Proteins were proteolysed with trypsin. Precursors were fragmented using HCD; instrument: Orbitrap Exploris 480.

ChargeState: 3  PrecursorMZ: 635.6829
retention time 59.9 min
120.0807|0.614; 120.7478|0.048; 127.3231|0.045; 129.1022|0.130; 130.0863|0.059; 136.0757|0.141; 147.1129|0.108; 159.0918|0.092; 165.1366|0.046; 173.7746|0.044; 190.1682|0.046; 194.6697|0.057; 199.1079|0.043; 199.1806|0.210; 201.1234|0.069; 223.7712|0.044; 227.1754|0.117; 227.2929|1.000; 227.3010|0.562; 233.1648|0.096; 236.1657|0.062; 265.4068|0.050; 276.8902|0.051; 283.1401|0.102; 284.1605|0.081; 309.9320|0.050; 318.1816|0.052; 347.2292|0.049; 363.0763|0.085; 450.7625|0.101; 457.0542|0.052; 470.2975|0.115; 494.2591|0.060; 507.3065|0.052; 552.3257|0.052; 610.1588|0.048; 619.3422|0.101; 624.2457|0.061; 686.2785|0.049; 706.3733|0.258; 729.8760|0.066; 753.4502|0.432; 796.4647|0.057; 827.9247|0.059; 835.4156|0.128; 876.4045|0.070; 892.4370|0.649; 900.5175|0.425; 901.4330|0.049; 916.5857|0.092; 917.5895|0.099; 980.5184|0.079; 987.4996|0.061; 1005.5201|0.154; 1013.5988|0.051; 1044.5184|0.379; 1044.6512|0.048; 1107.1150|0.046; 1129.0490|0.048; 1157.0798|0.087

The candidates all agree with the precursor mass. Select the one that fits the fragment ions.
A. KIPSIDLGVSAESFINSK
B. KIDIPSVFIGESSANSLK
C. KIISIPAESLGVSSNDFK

The answer is B, KIDIPSVFIGESSANSLK.

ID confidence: firm, 99%
Fragment assignments: 120.0807 [imm F], 129.1022 [y1-H2O], 130.0863 [y1-NH3], 147.1129 [y1], 201.1234 [int. SL], 284.1605 [int. PSV], 318.1816 [int. FIG], 347.2292 [y3], 450.7625 [b8++], 470.2975 [b4], 494.2591 [y10-H2O++], 507.3065 [b9++], 619.3422 [y6], 706.3733 [y7], 753.4502 [b7], 835.4156 [y8], 892.4370 [y9], 900.5175 [b8], 1005.5201 [y10], 1013.5988 [b9]